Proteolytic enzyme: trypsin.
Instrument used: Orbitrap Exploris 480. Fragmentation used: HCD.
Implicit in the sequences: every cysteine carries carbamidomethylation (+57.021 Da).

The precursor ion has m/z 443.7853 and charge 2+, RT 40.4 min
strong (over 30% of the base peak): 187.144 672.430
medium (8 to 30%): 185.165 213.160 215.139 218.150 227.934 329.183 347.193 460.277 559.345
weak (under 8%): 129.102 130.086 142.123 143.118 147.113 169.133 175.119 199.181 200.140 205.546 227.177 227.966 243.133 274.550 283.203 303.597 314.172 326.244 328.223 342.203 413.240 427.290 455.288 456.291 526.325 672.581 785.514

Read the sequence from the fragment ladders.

Since the precursor at m/z 443.7853 has charge 2+, its neutral mass is 885.556 Da.

y ions in order from the C-terminus, measured from water plus a proton (19.018):
y1 147.113: +128.095 = K
y2 218.150: +71.037 = A
y3 347.193: +129.043 = E
y4 460.277: +113.084 = L/I
y5 559.345: +99.068 = V
y6 672.430: +113.085 = L/I
y7 785.514: +113.084 = L/I
Spacing between the final y ion and MH+: 101.05 = T

Starting from a proton (1.007), the b series reads from the N-terminus:
b2 215.139: +214.132 = a gap that may be L/I + T (this step gives no order)
b3 328.223: +113.084 = L/I
b4 427.290: +99.067 = V

Assigned peptide TLLVLEAK, theoretical mass 885.554 Da. Note that the steps do not separate L from I.

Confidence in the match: 99%
Labelled peaks: 129.102 y1-18, 130.086 y1-17, 147.113 y1, 185.165 internal LV-28, 187.144 a2, 199.181 internal LL-28, 200.140 y2-18, 213.160 internal LV, 215.139 b2, 218.150 y2, 227.177 internal LL, 243.133 internal LE, 314.172 internal LEA, 326.244 internal LLV, 328.223 b3, 329.183 y3-18, 342.203 internal VLE, 347.193 y3, 413.240 internal VLEA, 427.290 b4, 455.288 internal LVLE, 460.277 y4, 559.345 y5, 672.430 y6, 785.514 y7